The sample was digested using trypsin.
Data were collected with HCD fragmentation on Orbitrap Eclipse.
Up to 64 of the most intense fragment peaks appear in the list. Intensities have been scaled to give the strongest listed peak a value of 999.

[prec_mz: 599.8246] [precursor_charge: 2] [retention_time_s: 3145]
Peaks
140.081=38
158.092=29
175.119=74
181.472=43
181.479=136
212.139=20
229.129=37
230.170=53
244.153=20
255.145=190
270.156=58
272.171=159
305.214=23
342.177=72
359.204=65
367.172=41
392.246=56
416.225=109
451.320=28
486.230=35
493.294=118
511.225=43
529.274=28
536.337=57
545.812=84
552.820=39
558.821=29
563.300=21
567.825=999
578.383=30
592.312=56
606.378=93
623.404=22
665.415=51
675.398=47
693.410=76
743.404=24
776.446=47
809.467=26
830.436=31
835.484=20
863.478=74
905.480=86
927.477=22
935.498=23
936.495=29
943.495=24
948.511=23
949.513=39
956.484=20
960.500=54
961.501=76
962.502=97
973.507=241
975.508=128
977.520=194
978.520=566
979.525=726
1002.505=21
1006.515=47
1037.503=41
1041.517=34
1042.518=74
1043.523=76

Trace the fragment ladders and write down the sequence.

Given a precursor m/z of 599.8246 and a charge of 2+, the neutral mass equals 1197.635 Da.

y series, read from the C-terminus, beginning at water plus a proton (19.018):
y1 175.119: +156.101 = R
y2 272.171: +97.052 = P
y3 359.204: +87.033 = S
Beyond the last y ion, up to the whole peptide (MH+): 839.44 = a gap, not read here

The b ladder begins at 1.007 (a proton) and is read from the N-terminus:
b1 392.246: +391.239 = S with the terminal +304.21
b2 493.294: +101.048 = T
b3 606.378: +113.084 = L/I
b4 693.410: +87.032 = S
b6 927.477: +234.067 = a gap consistent with M(+15.99) + S
Gap between the last b ion and the whole peptide (MH+, less water): 253.15 = a gap consistent with P + R

From b 693.410, y 359.204 and the neutral mass: 147.04 = M(+15.99)

Matched to (tmtpro)-STLSM(ox)SPR, 1197.635 Da calc. The masses do not tell L from I, so that choice is not read from the ladders.

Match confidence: 0.99
Fragment matches: precursor-CH4SO 2+ = 567.825, y2-NH3 = 255.145, y2 = 272.171, b2 = 493.294, b3 = 606.378, b4 = 693.410, b6-CH4SO = 863.478, y1 = 175.119, y3-NH3 = 342.177, y3 = 359.204, b1 = 392.246, a4 = 665.415, b4-H2O = 675.398, b5-CH4SO = 776.446, b7-H2O = 1006.515, a3 = 578.383, y1-NH3 = 158.092, y5-CH4SO = 529.274, y7-CH4SO = 743.404, intact tag = 305.214, b6 = 927.477